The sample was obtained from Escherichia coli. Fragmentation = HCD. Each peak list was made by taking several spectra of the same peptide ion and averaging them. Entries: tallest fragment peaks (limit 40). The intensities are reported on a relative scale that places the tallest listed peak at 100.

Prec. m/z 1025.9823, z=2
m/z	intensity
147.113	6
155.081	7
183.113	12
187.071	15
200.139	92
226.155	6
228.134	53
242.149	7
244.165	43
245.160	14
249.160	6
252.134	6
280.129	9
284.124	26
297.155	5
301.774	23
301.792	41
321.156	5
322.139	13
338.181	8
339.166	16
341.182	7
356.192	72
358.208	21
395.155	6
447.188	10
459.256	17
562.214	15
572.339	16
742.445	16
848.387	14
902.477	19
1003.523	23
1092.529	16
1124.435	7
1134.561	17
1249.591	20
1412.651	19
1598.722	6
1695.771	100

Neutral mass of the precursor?
2049.950 Da [(m/z − 1.00728) × 2].

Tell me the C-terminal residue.
Lysine, written K.

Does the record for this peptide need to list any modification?
Yes, record carbamidomethylation on C11.

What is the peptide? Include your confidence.
NLQPGEYDMTC[+57.0215]GLLTNPK, 99%

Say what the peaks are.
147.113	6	y1+
155.081	7	internal-PG
183.113	12	n/a
187.071	15	internal-GE
200.139	92	a2+
226.155	6	y2-H2O+
228.134	53	b2+
242.149	7	internal-LQ
244.165	43	y2+
245.160	14	n/a
249.160	6	n/a
252.134	6	n/a
280.129	9	n/a
284.124	26	internal-PGE
297.155	5	n/a
301.774	23	n/a
301.792	41	n/a
321.156	5	n/a
322.139	13	n/a
338.181	8	b3-H2O+
339.166	16	b3-NH3+
341.182	7	y3-NH3+
356.192	72	b3+
358.208	21	y3+
395.155	6	n/a
447.188	10	internal-PGEY
459.256	17	y4+
562.214	15	internal-PGEYD
572.339	16	y5+
742.445	16	y7+
848.387	14	y15++
902.477	19	y8+
1003.523	23	y9+
1092.529	16	n/a
1124.435	7	n/a
1134.561	17	y10+
1249.591	20	y11+
1412.651	19	y12+
1598.722	6	y14+
1695.771	100	y15+

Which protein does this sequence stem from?
Iron uptake system component EfeO (efeO, P0AB24), residues 93 to 110.

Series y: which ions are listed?
y1, y2, y3, y4, y5, y7, y8, y9, y10, y11, y12, y14 and y15.

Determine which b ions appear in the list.
b2 and b3.